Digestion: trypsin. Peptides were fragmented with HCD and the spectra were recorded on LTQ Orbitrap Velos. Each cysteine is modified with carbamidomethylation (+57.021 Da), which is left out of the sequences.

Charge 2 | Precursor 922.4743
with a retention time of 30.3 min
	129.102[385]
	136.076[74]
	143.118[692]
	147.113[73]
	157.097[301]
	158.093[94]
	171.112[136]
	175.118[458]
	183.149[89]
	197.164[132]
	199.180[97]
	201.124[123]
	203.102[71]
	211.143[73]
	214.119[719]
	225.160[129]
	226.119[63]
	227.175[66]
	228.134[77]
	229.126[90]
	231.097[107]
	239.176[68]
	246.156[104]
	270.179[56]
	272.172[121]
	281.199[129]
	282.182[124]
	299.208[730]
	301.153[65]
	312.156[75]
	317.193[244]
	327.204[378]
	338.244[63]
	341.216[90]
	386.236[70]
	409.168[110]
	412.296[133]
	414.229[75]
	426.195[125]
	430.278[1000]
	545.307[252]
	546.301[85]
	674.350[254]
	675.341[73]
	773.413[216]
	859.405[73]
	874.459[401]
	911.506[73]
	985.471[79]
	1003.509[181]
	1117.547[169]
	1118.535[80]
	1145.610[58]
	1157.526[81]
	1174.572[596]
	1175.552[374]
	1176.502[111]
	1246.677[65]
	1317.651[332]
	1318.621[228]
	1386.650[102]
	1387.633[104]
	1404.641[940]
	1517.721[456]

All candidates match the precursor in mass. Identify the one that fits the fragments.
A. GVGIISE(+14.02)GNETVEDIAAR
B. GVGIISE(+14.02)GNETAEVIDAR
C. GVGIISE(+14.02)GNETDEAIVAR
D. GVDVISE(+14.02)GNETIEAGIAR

Which one? A, GVGIISE(+14.02)GNETVEDIAAR.

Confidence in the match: 0.90
Peak assignments: a_2 at 129.102 | int. GI-CO at 143.118 | b_2 at 157.097 | y_1-NH3 at 158.093 | int. GI at 171.112 | y_1 at 175.118 | int. II-CO at 199.180 | int. IS at 201.124 | int. SE(+14.02)-CO at 203.102 | b_3 at 214.119 | int. II at 227.175 | y_2-NH3 at 229.126 | int. SE(+14.02) at 231.097 | y_2 at 246.156 | int. VGI at 270.179 | a_4 at 299.208 | y_3 at 317.193 | b_4 at 327.204 | y_4 at 430.278 | y_5 at 545.307 | y_6 at 674.350 | y_7 at 773.413 | y_8 at 874.459 | y_9 at 1003.509 | y_10 at 1117.547 | y_11-NH3 at 1157.526 | y_11 at 1174.572 | y_12 at 1317.651 | y_13-H2O at 1386.650 | y_13-NH3 at 1387.633 | y_13 at 1404.641 | y_14 at 1517.721